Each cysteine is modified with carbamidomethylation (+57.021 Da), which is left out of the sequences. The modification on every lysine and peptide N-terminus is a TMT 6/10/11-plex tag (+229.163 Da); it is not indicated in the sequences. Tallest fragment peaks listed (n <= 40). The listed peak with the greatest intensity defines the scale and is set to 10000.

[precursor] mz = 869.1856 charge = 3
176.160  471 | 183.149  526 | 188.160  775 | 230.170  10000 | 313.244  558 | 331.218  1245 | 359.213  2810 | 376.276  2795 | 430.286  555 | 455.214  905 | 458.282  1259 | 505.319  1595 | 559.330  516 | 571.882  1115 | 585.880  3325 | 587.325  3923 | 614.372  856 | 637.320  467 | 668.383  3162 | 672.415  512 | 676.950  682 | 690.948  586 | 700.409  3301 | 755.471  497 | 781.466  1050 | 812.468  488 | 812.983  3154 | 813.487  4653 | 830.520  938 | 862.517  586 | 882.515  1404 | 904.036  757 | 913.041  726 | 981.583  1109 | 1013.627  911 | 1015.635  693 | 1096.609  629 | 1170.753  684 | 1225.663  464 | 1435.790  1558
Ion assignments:
| m/z | ion |
|---|---|
| 376.276 | y1 +K |
| 505.319 | y2 +E |
| 668.383 | y3 +Y |
| 781.466 | y4 +I |
| 882.515 | y5 +T |
| 981.583 | y6 +V |
| 1096.609 | y7 +D |
| 1225.663 | y8 +E |
| 1435.790 | y10 +PI |
| 359.213 | b1 +E |
| 458.282 | b2 +V |
| 587.325 | b3 +E |
| 700.409 | b4 +L |
| 813.487 | b5 +L |
| 1170.753 | b6 +K |
| 585.880 | b6 2+ |
| 690.948 | b8 2+ +PI |
| 755.471 | b9 2+ +E |
| 812.983 | b10 2+ +D |
| 862.517 | b11 2+ +V |
| 913.041 | b12 2+ +T |
| 904.036 | b12-H2O 2+ |
| 331.218 | a1 |
| 430.286 | a2 |
| 559.330 | a3 |
| 672.415 | a4 |
| 455.214 | internal PIED |
| 230.170 | whole tag |
Interpretation: EVELLKPIEDVTIYEK, very high, 99%
Mods: only the fixed ones; Chemical formula: C112[13C]12H204N21[15N]3O35; Monoisotopic mass: 2604.5235 Da; Mass error: +4.4 ppm; Backbone bonds with an ion: 14 of 15; From protein: Titin (Ttn, A2ASS6); Organism: Mus musculus; Neutral mass: 2604.535 Da

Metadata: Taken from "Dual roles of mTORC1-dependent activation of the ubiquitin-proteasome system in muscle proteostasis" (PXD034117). Derived from Mus musculus. The sample: material: skeletal muscle. Enzyme: trypsin. Instrument for these spectra: Q Exactive HF.